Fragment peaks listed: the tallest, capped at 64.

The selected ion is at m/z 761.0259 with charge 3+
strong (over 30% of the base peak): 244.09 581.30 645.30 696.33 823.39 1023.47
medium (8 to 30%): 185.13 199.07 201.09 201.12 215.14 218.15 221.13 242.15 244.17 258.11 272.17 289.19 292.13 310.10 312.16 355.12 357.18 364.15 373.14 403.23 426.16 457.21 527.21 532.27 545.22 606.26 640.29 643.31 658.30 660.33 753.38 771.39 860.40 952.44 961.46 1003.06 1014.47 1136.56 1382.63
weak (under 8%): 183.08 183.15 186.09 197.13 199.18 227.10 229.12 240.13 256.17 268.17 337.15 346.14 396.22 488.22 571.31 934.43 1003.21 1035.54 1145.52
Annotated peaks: 183.08 is int AE-H2O | 185.13 is int IA | 186.09 is int NA | 197.13 is int TI-H2O | 201.09 is int AE | 201.12 is y_2-NH3 | 215.14 is int TI | 218.15 is y_2 | 242.15 is int LQ | 244.09 is b_3 | 258.11 is int QE | 289.19 is y_3 | 292.13 is int YQ | 346.14 is int AEY-H2O | 355.12 is b_4-H2O | 357.18 is int LQD | 364.15 is int AEY | 373.14 is b_4 | 403.23 is y_4 | 426.16 is b_5-H2O | 488.22 is int LQDM | 527.21 is b_6-H2O | 532.27 is y_5 | 545.22 is b_6 | 640.29 is b_7-H2O | 643.31 is y_6-NH3 | 658.30 is b_7 | 660.33 is y_6 | 753.38 is b_8-H2O | 771.39 is b_8 | 823.39 is y_7 | 934.43 is y_8-H2O | 952.44 is y_8 | 1014.47 is b_10 | 1023.47 is y_9 | 1136.56 is y_10 | 1145.52 is b_11 | 1382.63 is y_12
Rank 1: DGAEATILQDMIAEYQENAAK
Confidence: firm, 99%
Modifications: none
Formula: C96H153N25O37S
Theoretical neutral mass: 2280.0580 Da
Share of listed intensity explained: 57%
Order not fixed by the main ion series: D1-A3, A5-T6, A20-K21

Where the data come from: Source species: Chlorobaculum tepidum TLS. Conditions of this sample: material: whole cell lysate; time: 40 hours post incubation. The peptides result from digestion with trypsin. Precursors were fragmented using HCD.